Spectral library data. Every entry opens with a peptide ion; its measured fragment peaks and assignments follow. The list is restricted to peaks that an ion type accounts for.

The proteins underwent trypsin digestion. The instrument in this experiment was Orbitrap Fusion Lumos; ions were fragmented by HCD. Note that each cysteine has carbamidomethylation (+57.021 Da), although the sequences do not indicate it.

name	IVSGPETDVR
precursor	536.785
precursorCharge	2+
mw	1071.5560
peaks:
• m/z 84.045, intensità 4 <immonium E-H2O>
• m/z 86.097, intensità 68 <immonium L/I>
• m/z 159.114, intensità 3 <internal VS-CO>
• m/z 175.120, intensità 7 <y1>
• m/z 185.166, intensità 100 <a2>
• m/z 187.109, intensità 5 <internal VS>
• m/z 213.161, intensità 37 <b2>
• m/z 227.104, intensità 1 <internal PE>
• m/z 274.189, intensità 27 <y2>
• m/z 300.193, intensità 5 <b3>
• m/z 339.204, intensità 2 <b4-H2O>
• m/z 358.684, intensità 18 <y6++>
• m/z 387.195, intensità 5 <y7++>
• m/z 389.217, intensità 1 <y3>
• m/z 430.711, intensità 5 <y8++>
• m/z 443.179, intensità 2 <internal PETD>
• m/z 471.240, intensità 2 <y9-H2O++>
• m/z 480.246, intensità 2 <y9++>
• m/z 490.265, intensità 5 <y4>
• m/z 527.783, intensità 3 <precursor-H2O++>
• m/z 619.308, intensità 2 <y5>
• m/z 716.361, intensità 12 <y6>
• m/z 773.382, intensità 13 <y7>
• m/z 842.403, intensità 2 <y8-H2O>
• m/z 860.414, intensità 78 <y8>
• m/z 959.483, intensità 5 <y9>
$$$$
Reliability: almost certain, 99%

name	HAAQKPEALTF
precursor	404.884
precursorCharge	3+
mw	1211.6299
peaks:
• m/z 86.097, intensità 38 <immonium L/I>
• m/z 110.072, intensità 27 <immonium H>
• m/z 120.081, intensità 100 <immonium F>
• m/z 166.087, intensità 45 <y1>
• m/z 181.109, intensità 9 <a2>
• m/z 209.104, intensità 25 <b2>
• m/z 262.131, intensità 4 <b3-H2O>
• m/z 267.135, intensità 5 <y2>
• m/z 280.142, intensità 4 <b3>
• m/z 298.141, intensità 12 <internal PEA>
• m/z 408.202, intensità 9 <b4>
• m/z 417.219, intensità 8 <b8++>
• m/z 536.296, intensità 4 <b5>
$$$$
Reliability: almost certain, 99%